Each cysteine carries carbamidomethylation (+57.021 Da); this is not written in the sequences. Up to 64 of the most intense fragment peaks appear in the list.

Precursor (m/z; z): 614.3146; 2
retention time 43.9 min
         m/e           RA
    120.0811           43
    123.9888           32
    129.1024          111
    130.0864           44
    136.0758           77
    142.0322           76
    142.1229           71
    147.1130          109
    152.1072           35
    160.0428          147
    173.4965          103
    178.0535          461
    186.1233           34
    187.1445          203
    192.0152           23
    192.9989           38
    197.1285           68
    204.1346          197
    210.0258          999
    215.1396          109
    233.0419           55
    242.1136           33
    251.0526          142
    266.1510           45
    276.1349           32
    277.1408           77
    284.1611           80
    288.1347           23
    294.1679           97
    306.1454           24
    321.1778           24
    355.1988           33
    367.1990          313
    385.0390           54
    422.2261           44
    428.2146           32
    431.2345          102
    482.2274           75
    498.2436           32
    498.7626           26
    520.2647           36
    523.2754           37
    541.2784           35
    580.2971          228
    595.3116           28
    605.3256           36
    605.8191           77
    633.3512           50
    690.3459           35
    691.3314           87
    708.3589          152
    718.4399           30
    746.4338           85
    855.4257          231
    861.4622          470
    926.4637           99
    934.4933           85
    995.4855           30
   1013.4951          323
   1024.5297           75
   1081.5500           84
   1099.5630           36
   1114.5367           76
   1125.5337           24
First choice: LTSAFQGTTSSK
Estimated probability: 99%
Mods: none
Error: +0.3 ppm
Explained intensity: 34%
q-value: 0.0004
Protein match: Rho GTPase-activating protein 25 (Arhgap25, Q8BYW1)
Position in protein: 451-462
Species: Mus musculus
Cleavage: one end was not made by the enzyme
Order taken from the database: none
Fragment ions: 1013.4951 (y10), 855.4257 (y8), 580.2971 (y6), 187.1445 (a2), 708.3589 (y7), 129.1024 (y1-H2O), 147.1130 (y1), 215.1396 (b2), 926.4637 (y9), 691.3314 (y7-NH3), 284.1611 (b3-H2O), 1114.5367 (y11), 197.1285 (b2-H2O), 422.2261 (y4), 130.0864 (y1-NH3), 120.0811 (imm F), 523.2754 (y5), 690.3459 (y7-H2O), 355.1988 (b4-H2O), 498.2436 (y10-H2O++), 428.2146 (y8++), 995.4855 (y10-H2O), 321.1778 (y3), 306.1454 (int SAF), 288.1347 (int SAF-H2O)

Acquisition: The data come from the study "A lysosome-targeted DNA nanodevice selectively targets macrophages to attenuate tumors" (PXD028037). Species of origin: Mus musculus. Digestion of the proteins employed trypsin. Fragment spectra were generated by HCD and measured on Orbitrap Fusion Lumos.